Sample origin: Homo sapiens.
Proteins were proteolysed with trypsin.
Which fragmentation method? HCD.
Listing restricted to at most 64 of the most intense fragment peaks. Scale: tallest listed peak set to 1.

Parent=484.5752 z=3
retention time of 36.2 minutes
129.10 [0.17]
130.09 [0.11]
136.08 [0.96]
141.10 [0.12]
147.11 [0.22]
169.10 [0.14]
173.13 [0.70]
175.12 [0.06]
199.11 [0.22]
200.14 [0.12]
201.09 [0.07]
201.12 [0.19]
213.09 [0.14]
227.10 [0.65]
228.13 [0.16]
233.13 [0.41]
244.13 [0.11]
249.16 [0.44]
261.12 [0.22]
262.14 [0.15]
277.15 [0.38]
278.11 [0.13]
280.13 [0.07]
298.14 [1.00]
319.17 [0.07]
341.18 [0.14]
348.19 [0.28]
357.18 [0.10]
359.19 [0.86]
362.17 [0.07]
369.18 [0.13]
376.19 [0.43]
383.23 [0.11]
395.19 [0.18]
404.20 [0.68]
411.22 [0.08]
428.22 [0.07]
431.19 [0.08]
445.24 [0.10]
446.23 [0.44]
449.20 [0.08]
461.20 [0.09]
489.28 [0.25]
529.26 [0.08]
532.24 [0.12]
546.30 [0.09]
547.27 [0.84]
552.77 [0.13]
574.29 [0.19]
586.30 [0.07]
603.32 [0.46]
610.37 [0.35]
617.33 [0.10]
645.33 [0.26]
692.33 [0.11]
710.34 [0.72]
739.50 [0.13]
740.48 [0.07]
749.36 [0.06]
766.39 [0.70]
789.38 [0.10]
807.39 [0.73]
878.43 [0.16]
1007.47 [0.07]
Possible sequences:
1. IYAPEAPYTSPDK | 0.99
Modifications: none
Molecular formula: C67H98N14O22
Theoretical neutral mass: 1450.6980 Da
Precursor error: +4.0 ppm
Observed mass: 1450.704 Da
Matched peaks:
mz,ion
129.10,y1-H2O
130.09,y1-NH3
136.08,imm(Y)
141.10,int(AP-CO)
147.11,y1
169.10,int(AP)
199.11,int(PE-CO)
201.09,int(EA)
213.09,int(PD)
227.10,int(PE)
233.13,int(PY-CO)
244.13,y2-H2O
249.16,a2
261.12,int(PY)
262.14,y2
277.15,b2
280.13,int(APE-H2O)
298.14,int(APE)
341.18,y3-H2O
348.19,b3
359.19,y3
362.17,int(PYT)
369.18,int(APEA)
395.19,y7-H2O++
404.20,y7++
428.22,y4-H2O
445.24,b4
446.23,y4
449.20,int(PYTS)
461.20,int(YAPE)
529.26,y5-H2O
546.30,a5
547.27,y5
552.77,y10++
574.29,b5
617.33,a6
645.33,b6
692.33,y6-H2O
710.34,y6
789.38,y7-H2O
807.39,y7
878.43,y8
1007.47,y9